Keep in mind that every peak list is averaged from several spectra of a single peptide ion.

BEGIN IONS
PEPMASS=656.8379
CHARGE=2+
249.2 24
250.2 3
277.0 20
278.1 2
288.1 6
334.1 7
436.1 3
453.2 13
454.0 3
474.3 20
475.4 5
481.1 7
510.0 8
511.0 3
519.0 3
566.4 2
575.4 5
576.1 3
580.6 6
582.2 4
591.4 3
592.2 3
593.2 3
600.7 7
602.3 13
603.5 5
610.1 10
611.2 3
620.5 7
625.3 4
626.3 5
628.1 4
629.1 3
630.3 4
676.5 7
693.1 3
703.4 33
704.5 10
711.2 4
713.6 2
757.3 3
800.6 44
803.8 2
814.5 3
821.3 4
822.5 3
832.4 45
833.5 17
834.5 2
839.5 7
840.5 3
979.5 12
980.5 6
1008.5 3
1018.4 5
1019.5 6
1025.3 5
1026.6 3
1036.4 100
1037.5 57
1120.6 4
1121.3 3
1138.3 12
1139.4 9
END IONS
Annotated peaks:
y(2) +IR 288.1
y(3) +W 474.3
y(4) +Q 602.3
y(5) +T 703.4
y(6) +E 832.4
y(7) +F 979.5
y(8) +G 1036.4
b(2) +YL 277.0
b(3) +G 334.1
b(4) +F 481.1
b(5) +E 610.1
b(6) +T 711.2
b(7) +Q 839.5
b(8) +W 1025.3
b(9) +I 1138.3
y(8)-H2O 1018.4
y(8)-NH3 1019.5
b(5)-H2O 592.2
b(7)-H2O 821.3
b(8)-NH3 1008.5
b(9)-H2O 1120.6
a(2) 249.2
a(4) 453.2
y(3) isotope 475.4
b(5) isotope 611.2
y(5) isotope 704.5
y(6) isotope 833.5
b(7) isotope 840.5
y(7) isotope 980.5
y(8) isotope 1037.5
b(9) isotope 1139.4
Matches:
1) YLGFETQWIR (prob. 99%)
PTMs: none; Elemental formula: C63H89N15O16; Bond coverage: 8 of 9; From protein: Imidazole glycerol phosphate synthase hisHF (his4, O94303); Organism: Schizosaccharomyces pombe; Residues whose order the peaks leave open: Y1-L2

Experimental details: Taxon: Schizosaccharomyces pombe. Ion dissociation was performed by CID. The fragment scans are low resolution (about ±0.5 m/z).